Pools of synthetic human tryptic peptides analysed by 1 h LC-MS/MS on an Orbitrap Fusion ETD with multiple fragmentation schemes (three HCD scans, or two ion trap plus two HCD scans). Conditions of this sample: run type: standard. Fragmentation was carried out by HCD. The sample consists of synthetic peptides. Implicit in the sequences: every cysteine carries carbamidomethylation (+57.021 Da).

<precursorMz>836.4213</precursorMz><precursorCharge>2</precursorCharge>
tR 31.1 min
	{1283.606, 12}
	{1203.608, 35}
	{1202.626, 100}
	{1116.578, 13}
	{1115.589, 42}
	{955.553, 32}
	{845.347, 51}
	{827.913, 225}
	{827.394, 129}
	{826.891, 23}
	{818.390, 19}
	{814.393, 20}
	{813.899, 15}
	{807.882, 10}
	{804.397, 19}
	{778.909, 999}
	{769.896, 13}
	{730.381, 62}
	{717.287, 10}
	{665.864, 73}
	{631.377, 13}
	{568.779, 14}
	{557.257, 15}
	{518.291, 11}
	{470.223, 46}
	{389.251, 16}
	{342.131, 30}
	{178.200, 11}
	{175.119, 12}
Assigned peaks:
- y1 +R, 175.119
- y3 +TL, 389.251
- y4 +E, 518.291
- y5 +L, 631.377
- y8 +QPV, 955.553
- y9 +C, 1115.589
- y10 +S, 1202.626
- y11^2 +K, 665.864
- y12^2 +E, 730.381
- y13^2 +P, 778.909
- b3 +DPE, 342.131
- b4 +K, 470.223
- b5 +S, 557.257
- b6 +C, 717.287
- b7 +Q, 845.347
- b11, 1283.606
- y13-18^2, 769.896
- b10-18^2, 568.779
- p-17^2, 827.913
Possible sequences: {"DPEKSCQPVLETLR": "99%"}
Elemental formula: C70H118N20O25S
Theoretical neutral mass: 1670.8298 Da
Precursor mass error: -1.0 ppm
Share of listed intensity explained: 86%
Bonds covered: 11 of 13
Stretches of unproven order: P8-V9, T12-L13